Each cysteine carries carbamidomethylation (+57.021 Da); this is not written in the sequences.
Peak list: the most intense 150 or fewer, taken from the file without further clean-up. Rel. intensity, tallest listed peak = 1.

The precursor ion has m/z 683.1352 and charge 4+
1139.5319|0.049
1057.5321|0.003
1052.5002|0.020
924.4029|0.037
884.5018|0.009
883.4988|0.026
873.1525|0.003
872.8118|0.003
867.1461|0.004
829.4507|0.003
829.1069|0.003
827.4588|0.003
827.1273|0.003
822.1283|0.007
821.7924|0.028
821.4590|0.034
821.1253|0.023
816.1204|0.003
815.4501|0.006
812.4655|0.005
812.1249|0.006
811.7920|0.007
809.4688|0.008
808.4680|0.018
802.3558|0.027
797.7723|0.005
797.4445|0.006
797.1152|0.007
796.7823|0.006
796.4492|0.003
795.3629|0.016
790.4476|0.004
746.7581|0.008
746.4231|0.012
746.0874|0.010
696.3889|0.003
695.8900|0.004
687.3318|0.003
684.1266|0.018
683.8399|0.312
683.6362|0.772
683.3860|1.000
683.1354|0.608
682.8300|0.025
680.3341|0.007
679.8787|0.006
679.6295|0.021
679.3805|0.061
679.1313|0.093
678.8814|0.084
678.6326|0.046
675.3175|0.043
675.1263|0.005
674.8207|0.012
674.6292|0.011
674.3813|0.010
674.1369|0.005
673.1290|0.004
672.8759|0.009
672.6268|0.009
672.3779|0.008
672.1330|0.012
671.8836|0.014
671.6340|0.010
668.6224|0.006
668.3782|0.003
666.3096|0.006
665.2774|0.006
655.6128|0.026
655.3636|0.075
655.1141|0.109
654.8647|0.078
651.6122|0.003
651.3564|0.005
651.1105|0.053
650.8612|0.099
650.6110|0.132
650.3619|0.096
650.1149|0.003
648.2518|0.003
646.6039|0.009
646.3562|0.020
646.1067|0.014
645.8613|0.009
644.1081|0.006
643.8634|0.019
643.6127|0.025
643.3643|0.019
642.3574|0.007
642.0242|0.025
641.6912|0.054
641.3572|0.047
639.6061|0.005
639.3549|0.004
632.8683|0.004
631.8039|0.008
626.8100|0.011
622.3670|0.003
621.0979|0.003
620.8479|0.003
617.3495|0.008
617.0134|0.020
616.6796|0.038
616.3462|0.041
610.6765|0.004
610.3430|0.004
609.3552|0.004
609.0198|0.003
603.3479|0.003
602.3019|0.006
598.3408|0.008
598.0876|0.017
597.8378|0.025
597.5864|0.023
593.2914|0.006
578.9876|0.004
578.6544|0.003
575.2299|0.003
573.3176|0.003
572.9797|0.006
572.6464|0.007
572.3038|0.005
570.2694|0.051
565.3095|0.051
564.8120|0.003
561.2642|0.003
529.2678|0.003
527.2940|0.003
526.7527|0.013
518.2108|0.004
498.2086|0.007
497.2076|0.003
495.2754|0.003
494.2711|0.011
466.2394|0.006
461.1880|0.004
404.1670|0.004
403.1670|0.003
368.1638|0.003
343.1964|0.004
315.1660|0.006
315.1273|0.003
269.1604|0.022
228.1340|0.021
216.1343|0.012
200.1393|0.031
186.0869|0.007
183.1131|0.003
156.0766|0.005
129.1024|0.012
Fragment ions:
269.1604: y2+ +HL
494.2711: y5+ +PGA
622.3670: y6+ +K
808.4680: y8+ +SV
616.3462: y17+++
796.4492: y22+++
597.5864: y22++++
651.1105: y24++++ +VD
343.1964: b3+ +KVD
883.4988: b8+
641.3572: b17+++
746.0874: b20+++ +SVK
821.1253: b23+++ +PGA
678.6326: precursor-H2O++++
678.8814: precursor-NH3++++
683.1354: precursor++++
495.2754: y5+ 13C
597.8378: y22++++ 13C
598.0876: y22++++ 13C2
598.3408: y22++++ 13C3
616.6796: y17+++ 13C
617.0134: y17+++ 13C2
617.3495: y17+++ 13C3
641.6912: b17+++ 13C
642.0242: b17+++ 13C2
642.3574: b17+++ 13C3
651.3564: y24++++ 13C
651.6122: y24++++ 13C2
679.1313: precursor-NH3++++ 13C
679.3805: precursor-NH3++++ 13C2
679.6295: precursor-NH3++++ 13C3
683.3860: precursor++++ 13C
683.6362: precursor++++ 13C2
746.4231: b20+++ 13C
746.7581: b20+++ 13C2
796.7823: y22+++ 13C
797.1152: y22+++ 13C2
797.4445: y22+++ 13C3
809.4688: y8+ 13C
821.4590: b23+++ 13C
821.7924: b23+++ 13C2
822.1283: b23+++ 13C3
884.5018: b8+ 13C
Proposed peptides:
  KVDGRVVEPKRAVSREDSVKPGAHL, 90%
Mods: none; Theoretical neutral mass: 2728.5096 Da; Share of listed intensity explained: 64%; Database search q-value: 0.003; Protein match: Heterogeneous nuclear ribonucleoprotein A3 (HNRNPA3, P51991); Protein positions: 99-123; Order taken from the database: V2-D3, G4-E8, P9-D17, S18-V19, P21-A23, H24-L25

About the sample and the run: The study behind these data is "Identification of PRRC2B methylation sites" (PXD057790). The sample is from Homo sapiens. The sample: strain: HEK 293T; extract: chymotrypsin digest. Protein cleavage by chymotrypsin. The spectra come from Q Exactive, and fragmentation was by HCD.